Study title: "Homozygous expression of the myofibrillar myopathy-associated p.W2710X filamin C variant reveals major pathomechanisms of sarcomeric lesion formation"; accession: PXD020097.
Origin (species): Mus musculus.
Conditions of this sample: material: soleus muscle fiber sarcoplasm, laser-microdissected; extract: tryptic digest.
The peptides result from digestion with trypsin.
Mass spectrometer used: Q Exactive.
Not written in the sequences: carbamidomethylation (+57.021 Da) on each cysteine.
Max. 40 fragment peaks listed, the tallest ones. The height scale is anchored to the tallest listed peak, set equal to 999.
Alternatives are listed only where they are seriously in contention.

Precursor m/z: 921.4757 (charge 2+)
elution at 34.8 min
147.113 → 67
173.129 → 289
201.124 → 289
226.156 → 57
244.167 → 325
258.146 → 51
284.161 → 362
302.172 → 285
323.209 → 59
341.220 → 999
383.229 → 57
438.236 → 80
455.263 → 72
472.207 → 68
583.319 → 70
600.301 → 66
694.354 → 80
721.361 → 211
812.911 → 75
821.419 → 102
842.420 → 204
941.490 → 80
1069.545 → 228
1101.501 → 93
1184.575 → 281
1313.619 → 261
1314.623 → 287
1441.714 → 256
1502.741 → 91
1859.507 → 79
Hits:
1) TVTVKEDQVMQQNPPK (high)
Chemical formula: C78H132N22O27S | Theoretical neutral mass: 1840.9353 Da | Share of listed intensity explained: 94% | Bonds covered: 13 of 15 | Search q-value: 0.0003 | Protein: Myosin-7 (Myh7, Q91Z83) | Protein positions: 68-83 | Taxon: Mus musculus | Measured neutral mass: 1840.937 Da | Residues whose order the peaks leave open: T1-V2, M10-Q11
Peaks accounted for: y1 (147.113); a2 (173.129); b2 (201.124); y2-H2O (226.156); y2 (244.167); KE internal (258.146); b3-H2O (284.161); b3 (302.172); y3-H2O (323.209); y3 (341.220); b4-H2O (383.229); y4-NH3 (438.236); y4 (455.263); EDQV internal (472.207); y5 (583.319); b12^2 (694.354); y12^2 (721.361); y14-NH3^2 (812.911); y14^2 (821.419); y7 (842.420); y8 (941.490); y9 (1069.545); y10 (1184.575); y11 (1313.619); y11+i (1314.623); y12 (1441.714)